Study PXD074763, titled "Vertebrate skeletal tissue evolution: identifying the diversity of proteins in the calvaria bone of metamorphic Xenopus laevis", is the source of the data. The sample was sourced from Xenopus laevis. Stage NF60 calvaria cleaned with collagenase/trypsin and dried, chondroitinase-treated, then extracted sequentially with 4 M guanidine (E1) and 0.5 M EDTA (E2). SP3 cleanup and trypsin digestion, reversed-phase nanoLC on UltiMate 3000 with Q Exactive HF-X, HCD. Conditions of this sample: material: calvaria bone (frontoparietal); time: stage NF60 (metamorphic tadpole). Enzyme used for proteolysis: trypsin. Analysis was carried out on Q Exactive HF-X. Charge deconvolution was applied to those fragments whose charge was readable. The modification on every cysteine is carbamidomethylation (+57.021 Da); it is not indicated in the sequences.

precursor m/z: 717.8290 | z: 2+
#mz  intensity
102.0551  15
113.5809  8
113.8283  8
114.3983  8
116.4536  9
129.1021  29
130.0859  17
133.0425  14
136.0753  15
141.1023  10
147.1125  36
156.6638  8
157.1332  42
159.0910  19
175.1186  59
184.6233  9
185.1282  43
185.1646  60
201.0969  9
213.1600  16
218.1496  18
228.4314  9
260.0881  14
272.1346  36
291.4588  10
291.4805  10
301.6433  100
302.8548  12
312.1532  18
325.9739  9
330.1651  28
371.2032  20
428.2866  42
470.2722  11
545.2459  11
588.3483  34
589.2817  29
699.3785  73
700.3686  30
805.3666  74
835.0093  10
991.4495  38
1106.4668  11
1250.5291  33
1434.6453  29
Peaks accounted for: 129.1021 is y1-H2O, 130.0859 is y1-NH3, 133.0425 is C(cam) immonium, 147.1125 is y1, 157.1332 is a2, 159.0910 is W immonium, 185.1282 is b2, 218.1496 is y2, 260.0881 is internal-SGD, 428.2866 is y4, 805.3666 is y7, 991.4495 is y8, 1106.4668 is y9, 1250.5291 is y11, 1434.6453 is parent
Rank 1: LASGDWGCCPIAK (prob. 99%)
Modifications: only the fixed ones
Chemical formula: C61H95N17O19S2
Theoretical neutral mass: 1433.6432 Da
Mass error: +0.2 ppm
Backbone bonds with an ion: 7 of 12
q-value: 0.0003
Taxon: Xenopus laevis
Neutral mass: 1433.643 Da
Stretches of unproven order: L1-A2, S3-G4, G7-C9, P10-I11